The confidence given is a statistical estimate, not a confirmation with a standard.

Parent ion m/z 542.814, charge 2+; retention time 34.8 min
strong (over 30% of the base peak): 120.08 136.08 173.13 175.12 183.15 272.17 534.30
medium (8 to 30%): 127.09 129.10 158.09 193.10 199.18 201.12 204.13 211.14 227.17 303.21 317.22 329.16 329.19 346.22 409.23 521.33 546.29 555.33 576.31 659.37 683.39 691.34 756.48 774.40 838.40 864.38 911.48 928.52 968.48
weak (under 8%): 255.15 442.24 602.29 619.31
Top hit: RGDIIQLNR (0.99)
Elemental formula: C45H81N17O14; Share of listed intensity explained: 24%; Protein match: Bifunctional aminoacyl-tRNA synthetase (PTSG_05484, F2UBC5); Position in protein: 660-668; Protein's organism: Salpingoeca rosetta
Fragment assignments: 175.12 -> y1, 756.48 -> y6, 928.52 -> y8, 329.16 -> b3, 442.24 -> b4, 555.33 -> b5, 683.39 -> b6, 158.09 -> y1-17, 911.48 -> y8-17, 534.30 -> prec-17^2

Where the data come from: The study examines the function and protein binding partners of the bacterial sulfonolipid IOR-1A, an inhibitor of rosette formation in the choanoflagellate Salpingoeca rosetta. Synthetic photoaffinity IOR probes were applied to live cells or lysates of S. rosetta and of the bacteria Algoriphagus machipongonensis and Echinicola pacifica. After UV crosslinking, probe-bound proteins were enriched and identified by chemical proteomics. Proteins were subjected to digestion with trypsin.